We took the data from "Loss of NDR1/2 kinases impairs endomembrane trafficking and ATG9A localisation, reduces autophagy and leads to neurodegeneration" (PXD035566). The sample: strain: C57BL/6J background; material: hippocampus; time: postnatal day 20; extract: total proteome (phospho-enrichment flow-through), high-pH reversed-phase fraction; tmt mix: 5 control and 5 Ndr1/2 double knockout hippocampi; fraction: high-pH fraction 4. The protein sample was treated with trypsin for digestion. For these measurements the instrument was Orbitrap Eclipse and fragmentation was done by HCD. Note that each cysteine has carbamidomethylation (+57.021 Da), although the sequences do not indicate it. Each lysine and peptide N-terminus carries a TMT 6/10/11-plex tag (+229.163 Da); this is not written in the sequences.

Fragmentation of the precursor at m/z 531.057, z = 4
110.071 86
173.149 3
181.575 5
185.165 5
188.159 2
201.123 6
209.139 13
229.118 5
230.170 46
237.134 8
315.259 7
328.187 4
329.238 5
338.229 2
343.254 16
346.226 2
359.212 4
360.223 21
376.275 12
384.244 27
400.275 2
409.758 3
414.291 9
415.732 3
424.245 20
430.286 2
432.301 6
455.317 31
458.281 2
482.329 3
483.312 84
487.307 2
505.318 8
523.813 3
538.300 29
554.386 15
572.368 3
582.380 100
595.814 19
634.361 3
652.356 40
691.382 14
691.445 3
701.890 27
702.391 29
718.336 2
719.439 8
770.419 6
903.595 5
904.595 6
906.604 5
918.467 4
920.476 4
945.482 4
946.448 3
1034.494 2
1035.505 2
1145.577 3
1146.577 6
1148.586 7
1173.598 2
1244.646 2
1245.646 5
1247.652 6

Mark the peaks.
- 376.275: y(1)
- 505.318: y(2)
- 634.361: y(3)
- 691.382: y(4)
- 424.245: y(5)++
- 538.300: y(7)++
- 595.814: y(8)++
- 652.356: y(9)++
- 701.890: y(10)++
- 770.419: y(11)++
- 384.244: b(2)
- 483.312: b(3)
- 582.380: b(4)
- 719.439: b(5)
- 360.223: b(5)++
- 409.758: b(6)++
- 523.813: b(8)++
- 487.307: y(2)-H2O
- 415.732: y(5)-NH3++
- 945.482: y(6)-NH3
- 1173.598: y(8)-NH3
- 455.317: a(3)
- 554.386: a(4)
- 691.445: a(5)
- 201.123: int(ID-CO)
- 209.139: int(VH-CO)
- 229.118: int(ID)
- 237.134: int(VH)
- 328.187: int(VID)
- 110.071: imm H
- 230.170: intact tag
- 702.391: y(10)++ isotope

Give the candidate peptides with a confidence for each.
{"PGVVHVIDIDRGEEK": "very high"}

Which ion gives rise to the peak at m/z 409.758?
The peak at m/z 409.758 is b(6)++: the first 6 residues (PGVVHV), charge 2+.